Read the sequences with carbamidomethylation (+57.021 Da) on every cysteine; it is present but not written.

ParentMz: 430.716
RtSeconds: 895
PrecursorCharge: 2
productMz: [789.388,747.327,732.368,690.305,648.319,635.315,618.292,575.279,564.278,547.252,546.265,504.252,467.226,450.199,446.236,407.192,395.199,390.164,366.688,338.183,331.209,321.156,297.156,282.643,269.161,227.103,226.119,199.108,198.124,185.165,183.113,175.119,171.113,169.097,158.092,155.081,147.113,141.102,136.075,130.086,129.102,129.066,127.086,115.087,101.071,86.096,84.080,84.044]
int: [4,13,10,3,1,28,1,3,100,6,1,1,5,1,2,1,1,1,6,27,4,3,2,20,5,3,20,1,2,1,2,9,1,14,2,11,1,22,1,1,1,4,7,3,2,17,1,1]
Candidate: AGPAPEYR
Posterior probability: 99%
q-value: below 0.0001 | Protein: Peptidase M16, alpha subunit, putative (TGME49_202680, S8GED8) | Protein positions: 65-72 | Taxon: Toxoplasma gondii | Measured neutral mass: 859.417 Da | Order not shown by the fragments: none
Fragment assignments: 84.044 -> imm(E-H2O) | 101.071 -> a2 | 127.086 -> int(GP-CO) | 129.066 -> b2 | 136.075 -> imm(Y) | 141.102 -> int(PA-CO) | 155.081 -> int(GP) | 158.092 -> y1-NH3 | 169.097 -> int(PA) | 175.119 -> y1 | 198.124 -> a3 | 199.108 -> int(PE-CO) | 226.119 -> b3 | 227.103 -> int(PE) | 269.161 -> a4 | 282.643 -> y4^2 | 297.156 -> b4 | 321.156 -> y2-NH3 | 338.183 -> y2 | 366.688 -> y6^2 | 390.164 -> int(PEY) | 395.199 -> y7^2 | 450.199 -> y3-NH3 | 467.226 -> y3 | 546.265 -> y4-H2O | 547.252 -> y4-NH3 | 564.278 -> y4 | 618.292 -> y5-NH3 | 635.315 -> y5 | 732.368 -> y6 | 789.388 -> y7

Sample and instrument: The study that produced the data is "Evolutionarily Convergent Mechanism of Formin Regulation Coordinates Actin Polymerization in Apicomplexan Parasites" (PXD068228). The origin of the sample is Toxoplasma gondii ME49. Conditions of this sample: strain: ME49; extract: in-gel tryptic digest. The proteins were cleaved with trypsin. The spectra were recorded on Orbitrap Eclipse.